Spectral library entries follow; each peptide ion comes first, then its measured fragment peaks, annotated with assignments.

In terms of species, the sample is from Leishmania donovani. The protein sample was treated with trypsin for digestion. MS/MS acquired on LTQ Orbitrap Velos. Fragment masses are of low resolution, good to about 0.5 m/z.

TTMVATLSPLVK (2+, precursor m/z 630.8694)
215.04;12
243.04;15
316.16;21 (b3-H2O)
334.14;12 (b3)
338.04;18
405.26;11 (a4)
433.22;16 (b4)
456.35;84 (y4)
484.34;10
485.30;13
486.20;22 (b5-H2O)
504.29;16 (b5)
543.32;84 (y5)
556.26;32
557.31;54
569.41;12
575.10;11
586.21;13
587.30;30 (b6-H2O)
656.48;55 (y6)
682.51;18
689.43;12
700.40;51 (b7-H2O)
718.22;29
739.41;12
756.44;15
757.39;100 (y7)
763.36;13
769.32;22
787.41;25 (b8-H2O)
805.44;18 (b8)
810.51;24 (y8-H2O)
828.50;82 (y8)
886.39;33
904.42;11
927.53;11 (y9)
998.62;13
1000.45;15
1096.55;10 (b11-H2O)
1114.64;10 (b11)
Match probability: 99%

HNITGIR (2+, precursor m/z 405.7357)
129.02;17
130.03;14
147.01;31
175.06;42 (y1)
181.06;19
207.10;26
209.03;27
215.14;43
225.12;14
233.09;14
235.12;47 (b2-NH3)
243.04;27
252.04;75 (b2)
258.05;18
261.06;21
274.27;42
276.21;16
306.18;17
334.14;48
341.23;17
345.28;23 (y3)
347.18;25 (b3-H2O)
369.69;20
375.24;19
446.40;53 (y4)
519.44;18
523.33;14 (b5)
533.38;21
534.37;30
542.89;14
548.48;14
549.30;48
559.35;99 (y5)
567.32;58
581.39;14
601.41;24
663.46;22
672.51;24
673.47;100 (y6)
684.34;22
Match probability: 99%

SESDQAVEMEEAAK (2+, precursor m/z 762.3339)
241.10;7
314.12;13
330.08;10
347.13;10
387.08;9
400.19;14 (y4-H2O)
418.16;16 (y4)
529.24;11 (b5-H2O or y5-H2O)
532.74;8
534.46;12
542.17;9
547.25;27 (b5 or y5)
564.22;9
583.23;9
584.57;8
613.34;8
671.53;13
678.39;27 (y6)
684.33;9
704.69;9
707.28;9
717.37;9 (b7)
718.30;24
726.41;16
731.46;18
789.32;9 (y7-H2O)
807.36;100 (y7)
870.43;11
886.40;8
890.46;8
906.45;41 (y8)
918.54;9
977.53;31 (y9)
1088.55;9 (y10-NH3)
1106.46;18 (b10)
1174.02;15
1217.41;8 (b11-H2O)
1220.55;22 (y11)
1307.51;28 (y12)
1420.54;10
Match probability: 99%